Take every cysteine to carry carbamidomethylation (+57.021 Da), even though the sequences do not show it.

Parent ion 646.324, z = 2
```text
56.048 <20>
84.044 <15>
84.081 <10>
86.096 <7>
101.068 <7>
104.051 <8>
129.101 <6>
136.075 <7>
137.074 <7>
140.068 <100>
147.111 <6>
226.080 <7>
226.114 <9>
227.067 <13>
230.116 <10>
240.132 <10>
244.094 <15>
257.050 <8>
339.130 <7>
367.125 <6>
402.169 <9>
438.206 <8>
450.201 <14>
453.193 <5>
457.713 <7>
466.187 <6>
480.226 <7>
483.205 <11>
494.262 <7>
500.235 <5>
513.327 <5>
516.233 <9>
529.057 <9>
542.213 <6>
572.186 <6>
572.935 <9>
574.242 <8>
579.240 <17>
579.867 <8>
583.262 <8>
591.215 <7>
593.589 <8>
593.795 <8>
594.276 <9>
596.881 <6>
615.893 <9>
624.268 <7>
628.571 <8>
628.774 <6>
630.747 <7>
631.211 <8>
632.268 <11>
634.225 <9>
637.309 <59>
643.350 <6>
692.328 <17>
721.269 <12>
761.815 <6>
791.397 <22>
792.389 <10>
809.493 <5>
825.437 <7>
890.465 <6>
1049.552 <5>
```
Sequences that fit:
1. QDGTVVLEGDMK (90%)
Formula: C53H90N14O21S | Share of listed intensity explained: 34% | Cleavages seen: 7 of 11 | Protein: Monoamine oxidase (maoC2, I3RB72) | Location: 135-146 | Order not shown by the fragments: Q1-D2, G3-T4, G9-M11
Peak identities:
```text
56.048 <20> unknown
84.044 <15> Imm-E-H2O
84.081 <10> Imm-K-NH3
86.096 <7> Imm-L/I
101.068 <7> unknown
104.051 <8> Imm-M
129.101 <6> y1-H2O+
136.075 <7> unknown
137.074 <7> unknown
140.068 <100> unknown
147.111 <6> y1+
226.080 <7> b2-H2O+
226.114 <9> unknown
227.067 <13> b2-NH3+
230.116 <10> unknown
240.132 <10> unknown
244.094 <15> b2+
257.050 <8> unknown
339.130 <7> unknown
367.125 <6> unknown
402.169 <9> b4+
438.206 <8> unknown
450.201 <14> y4+
453.193 <5> unknown
457.713 <7> unknown
466.187 <6> unknown
480.226 <7> unknown
483.205 <11> unknown
494.262 <7> unknown
500.235 <5> unknown
513.327 <5> unknown
516.233 <9> unknown
529.057 <9> unknown
542.213 <6> unknown
572.186 <6> unknown
572.935 <9> unknown
574.242 <8> unknown
579.240 <17> y5+
579.867 <8> unknown
583.262 <8> b6-NH3+
591.215 <7> unknown
593.589 <8> unknown
593.795 <8> unknown
594.276 <9> unknown
596.881 <6> unknown
615.893 <9> unknown
624.268 <7> unknown
628.571 <8> unknown
628.774 <6> unknown
630.747 <7> unknown
631.211 <8> unknown
632.268 <11> unknown
634.225 <9> unknown
637.309 <59> p-H2O++
643.350 <6> unknown
692.328 <17> y6+
721.269 <12> unknown
761.815 <6> unknown
791.397 <22> y7+
792.389 <10> unknown
809.493 <5> unknown
825.437 <7> unknown
890.465 <6> y8+
1049.552 <5> unknown
```

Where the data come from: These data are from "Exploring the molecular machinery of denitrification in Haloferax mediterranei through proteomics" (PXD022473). The material is from Haloferax mediterranei ATCC 33500. Sample conditions: strain: R-4 (ATCC 33500); material: membrane fraction (detergent micelles); genotype: wild type; treatment: anaerobic with 50 mM nitrate (denitrifying); time: 6 days anaerobic incubation; medium: 20% salt water with 0.5% yeast extract; extract: Triton X-100 solubilised membrane proteins; method: reversed-phase peptide LC, positive ESI QTOF, Auto MS/MS. Protein digestion was performed with trypsin. Tandem mass spectra were obtained by CID.